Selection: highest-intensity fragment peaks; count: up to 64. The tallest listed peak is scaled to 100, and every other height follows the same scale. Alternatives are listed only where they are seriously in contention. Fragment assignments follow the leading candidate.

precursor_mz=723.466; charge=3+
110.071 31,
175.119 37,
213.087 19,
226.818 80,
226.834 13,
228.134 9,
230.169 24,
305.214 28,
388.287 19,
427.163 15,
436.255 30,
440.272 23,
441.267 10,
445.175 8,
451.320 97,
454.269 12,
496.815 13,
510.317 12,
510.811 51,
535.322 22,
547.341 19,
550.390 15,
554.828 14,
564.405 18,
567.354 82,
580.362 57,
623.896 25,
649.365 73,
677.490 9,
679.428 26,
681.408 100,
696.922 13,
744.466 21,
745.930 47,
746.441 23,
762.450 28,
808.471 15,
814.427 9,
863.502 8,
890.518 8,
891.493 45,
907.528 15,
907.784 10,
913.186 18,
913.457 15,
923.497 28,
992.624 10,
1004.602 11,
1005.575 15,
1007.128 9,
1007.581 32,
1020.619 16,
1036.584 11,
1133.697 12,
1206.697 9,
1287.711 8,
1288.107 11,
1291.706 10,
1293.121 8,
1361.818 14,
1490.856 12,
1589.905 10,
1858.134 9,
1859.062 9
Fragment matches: 451.320 y1 +K(+304.21), 564.405 y2 +L, 677.490 y3 +I, 547.341 b2 +(+304.21)-EL, 696.922 b7(2+), 305.214 tag ion
Rank 1: (+304.21)-ELK(+304.21)AVQDVILK(+304.21) (0.90)
PTMs: a TMTpro tag on the N-terminus, a TMTpro tag on K3 and a TMTpro tag on K11
Monoisotopic mass: 2167.3762 Da
Explained intensity: 12%
Bond coverage: 5 of 10
Neutral mass: 2167.376 Da
Order taken from the database: E1-L2, K3-D7
Probably mixed in: (+304.21)-RPYSVILLDEVEK(+304.21) [z=3] - 580.362 y2, 679.428 y3, 808.471 y4, 907.528 b5, 923.497 y5, 1020.619 b6, 1036.584 y6, 1133.697 b7, 1361.818 b9, 1490.856 b10

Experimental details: The enzyme used for digestion was trypsin. The measurements were made on Orbitrap Fusion Lumos.